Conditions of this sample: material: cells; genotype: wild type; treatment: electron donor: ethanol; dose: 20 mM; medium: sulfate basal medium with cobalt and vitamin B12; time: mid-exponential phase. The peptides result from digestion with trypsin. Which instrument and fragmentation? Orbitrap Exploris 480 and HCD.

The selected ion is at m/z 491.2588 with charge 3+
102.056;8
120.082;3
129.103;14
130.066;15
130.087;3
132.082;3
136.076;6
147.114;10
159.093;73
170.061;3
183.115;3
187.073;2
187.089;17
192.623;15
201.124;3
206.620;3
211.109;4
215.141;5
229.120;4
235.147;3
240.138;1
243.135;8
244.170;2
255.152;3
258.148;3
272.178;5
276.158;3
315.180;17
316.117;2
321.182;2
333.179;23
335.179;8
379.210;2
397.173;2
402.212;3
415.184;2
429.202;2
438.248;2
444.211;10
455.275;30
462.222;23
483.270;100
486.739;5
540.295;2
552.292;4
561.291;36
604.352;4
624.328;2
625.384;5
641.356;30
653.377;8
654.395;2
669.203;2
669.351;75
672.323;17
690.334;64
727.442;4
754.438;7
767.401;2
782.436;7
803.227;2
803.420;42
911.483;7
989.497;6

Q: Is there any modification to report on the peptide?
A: No, none to report.

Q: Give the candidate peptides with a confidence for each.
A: RGTPAWLEVEGEK
Estimated probability: 0.99

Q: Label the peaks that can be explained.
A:
b5	483.270
b6	669.351
imm(W)	159.093
y6	690.334
y7	803.420
y5	561.291
a5	455.275
a6	641.356
y3	333.179
y4	462.222
b3	315.180
y6-H2O	672.323
y1-H2O	129.103
y4-H2O	444.211
y1	147.114
internal LE	243.135
imm(E)	102.056
b6(2+)	335.179
b8	911.483
b7	782.436
a7	754.438
y8	989.497
internal LE-CO	215.141
y8-NH3(2+)	486.739
internal EV	229.120
internal EV-H2O	211.109
internal EV-CO	201.124
b4(2+)	206.620
y1-NH3	130.087
y2	276.158
y2-H2O	258.148
y7(2+)	402.212
internal EGE	316.117
internal EVEG	415.184
internal EG	187.073